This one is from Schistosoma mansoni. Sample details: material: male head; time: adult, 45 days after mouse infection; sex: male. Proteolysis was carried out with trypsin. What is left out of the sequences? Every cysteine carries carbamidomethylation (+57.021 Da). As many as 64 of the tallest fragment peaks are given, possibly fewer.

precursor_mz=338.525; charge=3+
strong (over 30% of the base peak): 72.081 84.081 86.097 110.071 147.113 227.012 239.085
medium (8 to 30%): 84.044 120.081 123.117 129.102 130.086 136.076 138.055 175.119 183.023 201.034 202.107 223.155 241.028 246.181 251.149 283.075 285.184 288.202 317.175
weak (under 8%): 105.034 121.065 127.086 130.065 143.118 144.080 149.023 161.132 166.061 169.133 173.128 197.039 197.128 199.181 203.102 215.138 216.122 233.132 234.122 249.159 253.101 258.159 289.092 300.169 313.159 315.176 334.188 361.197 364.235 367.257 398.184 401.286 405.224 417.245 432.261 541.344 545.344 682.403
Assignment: AM[Oxidation]LHIWVK (confidence 99%)
Modifications: oxidation on M2; Molecular formula: C48H76N12O10S; Calculated mass: 1012.5528 Da; Intensity explained: 38%; Bond coverage: 5 of 7; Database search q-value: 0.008; Protein: EF-hand domain-containing protein (A0A5K4FCA5); Order not fixed by the main ion series: A1-L3
Peak assignments: 72.081 [imm V] | 84.081 [imm K-NH3] | 86.097 [imm L/I] | 110.071 [imm H] | 129.102 [y1-H2O] | 130.086 [y1-NH3] | 147.113 [y1] | 246.181 [y2] | 364.235 [int LHI] | 398.184 [int M[Oxidation]LH] | 405.224 [b4-CH4SO] | 432.261 [y3] | 545.344 [y4] | 682.403 [y5]